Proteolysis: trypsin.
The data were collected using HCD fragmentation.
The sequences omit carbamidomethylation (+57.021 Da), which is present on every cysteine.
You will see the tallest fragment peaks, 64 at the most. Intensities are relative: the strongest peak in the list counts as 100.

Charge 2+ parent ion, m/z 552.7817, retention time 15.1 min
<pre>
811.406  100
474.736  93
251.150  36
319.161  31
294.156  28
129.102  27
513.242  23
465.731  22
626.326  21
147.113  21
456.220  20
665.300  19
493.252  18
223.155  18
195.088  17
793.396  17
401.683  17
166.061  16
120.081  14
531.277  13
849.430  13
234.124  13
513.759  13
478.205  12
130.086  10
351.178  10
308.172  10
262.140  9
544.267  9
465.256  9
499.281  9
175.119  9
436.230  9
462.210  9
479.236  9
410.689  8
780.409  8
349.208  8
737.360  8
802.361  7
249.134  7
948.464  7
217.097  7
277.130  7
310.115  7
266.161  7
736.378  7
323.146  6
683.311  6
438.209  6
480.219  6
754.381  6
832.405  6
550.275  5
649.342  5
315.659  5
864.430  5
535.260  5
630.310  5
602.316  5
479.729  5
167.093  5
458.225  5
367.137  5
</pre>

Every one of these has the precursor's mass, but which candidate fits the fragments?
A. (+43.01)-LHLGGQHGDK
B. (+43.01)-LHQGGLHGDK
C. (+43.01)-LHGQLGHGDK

C fits best.

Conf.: 0.99
Peak labels: 147.11 -> y1, 262.14 -> y2, 319.16 -> y3, 456.22 -> y4, 513.24 -> y5, 626.33 -> y6, 754.38 -> y7, 811.41 -> y8, 948.46 -> y9, 474.74 -> y9++, 294.16 -> b2, 351.18 -> b3, 479.24 -> b4, 649.34 -> b6, 479.73 -> b9++, 130.09 -> y1-NH3, 438.21 -> y4-H2O, 736.38 -> y7-H2O, 737.36 -> y7-NH3, 793.40 -> y8-H2O, 465.73 -> y9-H2O++, 462.21 -> b4-NH3, 129.10 -> a1, 266.16 -> a2, 544.27 -> precursor-NH3++, 167.09 -> int HG-CO, 195.09 -> int HG, 308.17 -> int LGH, 310.12 -> int HGD, 323.15 -> int HGQ, 367.14 -> int GHGD, 436.23 -> int HGQL